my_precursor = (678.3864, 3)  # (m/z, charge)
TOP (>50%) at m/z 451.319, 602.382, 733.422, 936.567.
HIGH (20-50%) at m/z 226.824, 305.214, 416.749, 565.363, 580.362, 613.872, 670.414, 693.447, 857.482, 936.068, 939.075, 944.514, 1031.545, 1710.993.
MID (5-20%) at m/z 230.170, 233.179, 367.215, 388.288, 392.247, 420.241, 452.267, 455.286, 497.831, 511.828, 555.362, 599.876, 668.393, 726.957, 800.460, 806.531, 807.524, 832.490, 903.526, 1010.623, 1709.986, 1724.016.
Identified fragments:
y5 555.362
y8 800.460
y9 857.482
y10 944.514
y11 1031.545
b1 392.247
b3 602.382
b4 733.422
b5 832.490
b6 903.526
y9-H2O²⁺ 420.241
cleaved tag 305.214
Best match: (tmtpro)-SPLMVAVSSGGTSPVLAR
Confidence: very strong, 99%
Mods: a TMTpro tag on the N-terminus | Explained intensity: 36% | Precursor neutral mass: 2032.137 Da

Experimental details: Cleavage enzyme: trypsin. Measurements were performed with Orbitrap Fusion Lumos as the instrument.